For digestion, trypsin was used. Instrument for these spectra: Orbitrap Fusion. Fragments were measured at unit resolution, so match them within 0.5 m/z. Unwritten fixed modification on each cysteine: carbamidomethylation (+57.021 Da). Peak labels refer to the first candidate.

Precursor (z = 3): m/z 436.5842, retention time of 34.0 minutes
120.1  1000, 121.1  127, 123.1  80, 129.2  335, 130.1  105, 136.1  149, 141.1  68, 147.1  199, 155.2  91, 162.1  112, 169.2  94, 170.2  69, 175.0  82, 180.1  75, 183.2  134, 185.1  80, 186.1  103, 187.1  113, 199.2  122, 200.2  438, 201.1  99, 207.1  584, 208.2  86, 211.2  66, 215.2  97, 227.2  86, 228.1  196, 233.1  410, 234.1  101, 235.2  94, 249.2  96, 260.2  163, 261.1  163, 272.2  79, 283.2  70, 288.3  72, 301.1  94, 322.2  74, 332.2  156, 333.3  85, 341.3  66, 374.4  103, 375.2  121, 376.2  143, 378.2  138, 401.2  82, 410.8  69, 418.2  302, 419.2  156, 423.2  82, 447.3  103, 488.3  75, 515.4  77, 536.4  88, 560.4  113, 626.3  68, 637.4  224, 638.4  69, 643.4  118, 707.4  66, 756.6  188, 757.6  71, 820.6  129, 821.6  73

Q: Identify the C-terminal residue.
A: Lysine, K.

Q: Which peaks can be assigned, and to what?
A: {"immonium F": 120.1, "y1-H2O": 129.2, "y1": 147.1, "a2": 233.1, "b2": 261.1, "b5++": 301.1, "y3": 332.2, "b3": 375.2, "y7++": 410.8, "y4": 447.3, "b4": 488.3, "y9-H2O++": 515.4, "y5": 560.4, "y6": 707.4}

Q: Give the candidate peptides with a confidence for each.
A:
#1 FINILM[Oxidation]IDGKK (confidence 99%)

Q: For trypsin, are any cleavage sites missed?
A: Missed cleavages: 1; C-terminal to K10.

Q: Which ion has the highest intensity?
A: Peak at m/z 120.1, assigned immonium F: the immonium ion of phenylalanine.

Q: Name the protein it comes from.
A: Small ribosomal subunit protein uS7 (rpsG, P57594), residues 26 to 36.